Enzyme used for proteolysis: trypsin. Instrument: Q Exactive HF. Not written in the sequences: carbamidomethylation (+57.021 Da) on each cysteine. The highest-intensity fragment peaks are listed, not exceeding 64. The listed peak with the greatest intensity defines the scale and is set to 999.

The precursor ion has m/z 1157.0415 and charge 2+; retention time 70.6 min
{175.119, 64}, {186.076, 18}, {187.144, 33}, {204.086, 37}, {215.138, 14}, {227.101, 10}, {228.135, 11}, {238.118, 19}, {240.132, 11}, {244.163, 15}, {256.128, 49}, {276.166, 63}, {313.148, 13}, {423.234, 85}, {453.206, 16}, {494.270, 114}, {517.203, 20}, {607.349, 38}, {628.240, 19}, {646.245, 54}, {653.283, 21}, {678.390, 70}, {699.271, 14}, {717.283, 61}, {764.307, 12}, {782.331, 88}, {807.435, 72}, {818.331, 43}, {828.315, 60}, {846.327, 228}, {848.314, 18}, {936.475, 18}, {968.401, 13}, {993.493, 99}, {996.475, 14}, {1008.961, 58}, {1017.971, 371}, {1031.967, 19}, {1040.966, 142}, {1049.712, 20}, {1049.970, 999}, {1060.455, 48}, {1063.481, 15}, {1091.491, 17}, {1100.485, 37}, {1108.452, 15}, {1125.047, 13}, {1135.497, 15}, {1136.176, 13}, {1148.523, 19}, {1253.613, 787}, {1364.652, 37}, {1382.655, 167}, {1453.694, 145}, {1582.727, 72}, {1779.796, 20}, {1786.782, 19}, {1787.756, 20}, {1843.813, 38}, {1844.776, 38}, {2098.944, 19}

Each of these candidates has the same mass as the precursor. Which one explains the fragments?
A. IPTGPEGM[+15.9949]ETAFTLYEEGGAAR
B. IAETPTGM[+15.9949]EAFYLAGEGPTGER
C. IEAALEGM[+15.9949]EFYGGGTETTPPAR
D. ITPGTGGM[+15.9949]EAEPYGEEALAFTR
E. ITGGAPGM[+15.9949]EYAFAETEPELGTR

Option D: ITPGTGGM[+15.9949]EAEPYGEEALAFTR.

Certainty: 0.99
Peak annotations: 175.119 is y1, 276.166 is y2, 423.234 is y3, 494.270 is y4, 607.349 is y5, 678.390 is y6, 807.435 is y7, 936.475 is y8, 993.493 is y9, 1253.613 is y11, 1382.655 is y12, 1453.694 is y13, 1582.727 is y14, 1786.782 is y16, 1843.813 is y17, 2098.944 is y20, 1049.970 is y20++, 1100.485 is y21++, 215.138 is b2, 1060.455 is b11, 1364.652 is y12-H2O, 1017.971 is y20-CH4SO++, 1040.966 is y20-H2O++, 1091.491 is y21-H2O++, 187.144 is a2, 1148.523 is precursor-NH3++, 227.101 is int(EP), 238.118 is int(TPG-H2O), 256.128 is int(TPG), 313.148 is int(PGTG), 517.203 is int(PGTGGM[+15.9949])